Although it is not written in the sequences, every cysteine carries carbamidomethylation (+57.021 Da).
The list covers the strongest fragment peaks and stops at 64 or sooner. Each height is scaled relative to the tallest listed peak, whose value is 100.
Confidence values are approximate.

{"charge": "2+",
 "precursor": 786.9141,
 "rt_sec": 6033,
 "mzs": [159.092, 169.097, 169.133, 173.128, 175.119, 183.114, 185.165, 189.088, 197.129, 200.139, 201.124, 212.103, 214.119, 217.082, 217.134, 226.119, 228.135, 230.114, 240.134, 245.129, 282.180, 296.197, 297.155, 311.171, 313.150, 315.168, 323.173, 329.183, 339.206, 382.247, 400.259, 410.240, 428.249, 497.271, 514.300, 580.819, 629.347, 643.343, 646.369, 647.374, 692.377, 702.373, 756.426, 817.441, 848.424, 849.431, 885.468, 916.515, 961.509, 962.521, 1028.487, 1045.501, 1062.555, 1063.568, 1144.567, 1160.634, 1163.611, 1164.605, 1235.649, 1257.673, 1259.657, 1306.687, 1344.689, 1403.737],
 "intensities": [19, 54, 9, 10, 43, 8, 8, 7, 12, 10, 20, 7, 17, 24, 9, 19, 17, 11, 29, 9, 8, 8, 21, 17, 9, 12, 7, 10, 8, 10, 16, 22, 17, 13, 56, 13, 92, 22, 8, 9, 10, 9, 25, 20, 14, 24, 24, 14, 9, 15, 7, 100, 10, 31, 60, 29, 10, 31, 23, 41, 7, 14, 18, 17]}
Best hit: SEVPPFVSAEIIER
Confidence in the match: high
Modifications: none
Chemical formula: C71H113N17O23
Calculated mass: 1571.8195 Da
Intensity explained: 24%
From protein: Uncharacterized protein (A0A8R1WGD7)
Protein's organism: Bombyx mori
Precursor neutral mass: 1571.814 Da
Order taken from the database: S1-E2, S8-E13
Peaks accounted for: y1 175.119 | a2 189.088 | b2 217.082 | y10(2+) 580.819 | y11(2+) 629.347 | y7 817.441 | y8 916.515 | y9 1063.568 | y10 1160.634 | y11 1257.673

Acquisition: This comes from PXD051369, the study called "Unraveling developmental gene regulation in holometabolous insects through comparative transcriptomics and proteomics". The sample was obtained from Bombyx mori. Enzyme: trypsin. Instrument and fragmentation method: Orbitrap Exploris 480, HCD.